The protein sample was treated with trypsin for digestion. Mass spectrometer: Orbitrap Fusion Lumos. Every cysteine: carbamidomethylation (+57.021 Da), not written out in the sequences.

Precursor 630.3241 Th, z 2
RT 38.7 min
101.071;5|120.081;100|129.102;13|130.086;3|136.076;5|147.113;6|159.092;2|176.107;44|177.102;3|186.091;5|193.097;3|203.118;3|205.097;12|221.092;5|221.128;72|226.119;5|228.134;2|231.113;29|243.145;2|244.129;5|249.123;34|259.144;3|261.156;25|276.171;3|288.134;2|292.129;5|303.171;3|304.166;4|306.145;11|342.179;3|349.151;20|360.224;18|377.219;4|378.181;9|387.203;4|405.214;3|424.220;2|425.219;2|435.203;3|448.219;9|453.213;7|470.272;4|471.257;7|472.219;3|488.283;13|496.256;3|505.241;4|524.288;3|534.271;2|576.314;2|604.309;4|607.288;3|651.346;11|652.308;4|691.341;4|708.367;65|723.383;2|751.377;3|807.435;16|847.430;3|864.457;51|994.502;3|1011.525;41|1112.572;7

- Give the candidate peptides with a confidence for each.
  FTFGVGYQVNK
Confidence: near certain
Also possible: none in contention

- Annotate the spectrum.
  immonium F = 120.081; a2 = 221.128; y6 = 708.367; y8 = 864.457; y9 = 1011.525; b2 = 249.123; b2-H2O = 231.113; y2 = 261.156; internal GYQ = 349.151; y3 = 360.224; y7 = 807.435; y1-H2O = 129.102; y4 = 488.283; internal FG = 205.097; y5 = 651.346; internal TFG = 306.145; internal VGYQ = 448.219; b3-H2O = 378.181; y4-NH3 = 471.257; b4 = 453.213; y10 = 1112.572; y1 = 147.113; y2-NH3 = 244.129; immonium Y = 136.076; internal GY = 221.092; immonium Q = 101.071; internal YQ = 292.129; internal FGV = 304.166; internal YQVN = 505.241; y4-H2O = 470.272; y6-NH3 = 691.341; internal FG-CO = 177.102; y8-NH3 = 847.430; internal GY-CO = 193.097; internal TFGV = 405.214; b4-H2O = 435.203; internal QVN = 342.179; y9-NH3 = 994.502; y1-NH3 = 130.086; y2-H2O = 243.145; b5-H2O = 534.271; internal TFG-H2O = 288.134; a4 = 425.219; y8-NH3++ = 424.220; internal QV = 228.134

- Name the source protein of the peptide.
  Hemin receptor (CTM58_03775, A0A2M8TTK2), residues 470 to 480; number of other genes with the same peptide: 12.

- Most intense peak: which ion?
  m/z 120.081: immonium F, the immonium ion of phenylalanine.